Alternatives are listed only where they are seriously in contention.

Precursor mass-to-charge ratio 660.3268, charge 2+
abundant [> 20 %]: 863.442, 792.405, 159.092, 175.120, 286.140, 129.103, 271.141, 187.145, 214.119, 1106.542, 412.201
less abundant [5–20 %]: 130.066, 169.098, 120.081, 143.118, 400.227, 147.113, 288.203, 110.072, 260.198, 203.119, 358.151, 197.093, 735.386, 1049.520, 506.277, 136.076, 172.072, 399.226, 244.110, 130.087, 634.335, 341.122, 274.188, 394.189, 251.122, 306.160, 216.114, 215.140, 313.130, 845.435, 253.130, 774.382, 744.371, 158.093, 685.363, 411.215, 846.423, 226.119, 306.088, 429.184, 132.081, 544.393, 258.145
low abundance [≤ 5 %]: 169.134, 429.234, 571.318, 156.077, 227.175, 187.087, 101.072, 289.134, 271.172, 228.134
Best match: VNGWAGTQSIMR, probability 99%
Modifications: none
Calculated mass: 1318.6452 Da
Cleavages seen: 9 of 11
Source protein: beta-fructofuranosidase (inv, Q1K7I2)
Protein's organism: Neurospora crassa
Precursor neutral mass: 1318.639 Da
Matched peaks:
Imm-Q	101.07
y1-NH3	158.09
Imm-W	159.09
int(NG)	172.07
y1	175.12
b2-NH3	197.09
b2	214.12
int(GW-CO)	216.11
int(GW)	244.11
b3-H2O	253.13
b3	271.14
y2-NH3	289.13
y2	306.16
int(NGW)	358.15
y4	506.28
y5	634.34
y6	735.39
y7	792.41
y8-H2O	845.44
y8-NH3	846.42
y8	863.44
y9	1049.52
y10	1106.54

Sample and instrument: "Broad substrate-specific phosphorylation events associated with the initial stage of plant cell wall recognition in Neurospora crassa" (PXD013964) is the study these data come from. Taxonomy: Neurospora crassa. The proteins had been digested by trypsin. Recorded on Q Exactive.